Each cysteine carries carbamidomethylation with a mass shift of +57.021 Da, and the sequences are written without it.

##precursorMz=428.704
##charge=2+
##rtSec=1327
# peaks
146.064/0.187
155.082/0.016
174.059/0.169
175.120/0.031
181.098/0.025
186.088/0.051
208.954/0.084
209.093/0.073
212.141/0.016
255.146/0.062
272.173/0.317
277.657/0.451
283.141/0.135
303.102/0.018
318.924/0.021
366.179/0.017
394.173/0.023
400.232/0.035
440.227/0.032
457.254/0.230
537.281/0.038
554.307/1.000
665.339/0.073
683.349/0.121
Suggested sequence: [+42.0106]-MEPGQPR (almost certain, 99%)
Modified residues: acetylation on the N-terminus
Monoisotopic mass: 855.3909 Da
Share of listed intensity explained: 92%
Source protein: Cytosolic 5'-nucleotidase 1A (NT5C1A, Q9BXI3)
Position in protein: 1-7
Protein's organism: Homo sapiens
Measured neutral mass: 855.393 Da
Order taken from the database: none
Marked peaks: 146.064 = a1+; 155.082 = int. PG; 174.059 = b1+; 175.120 = y1+; 186.088 = int. GQ; 255.146 = y2-NH3+; 272.173 = y2+; 277.657 = y5++; 283.141 = int. PGQ; 303.102 = b2+; 400.232 = y3+; 440.227 = y4-NH3+; 457.254 = y4+; 537.281 = y5-NH3+; 554.307 = y5+; 665.339 = y6-H2O+; 683.349 = y6+

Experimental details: Organism: Homo sapiens. The digest was prepared with trypsin. Fragmentation = HCD.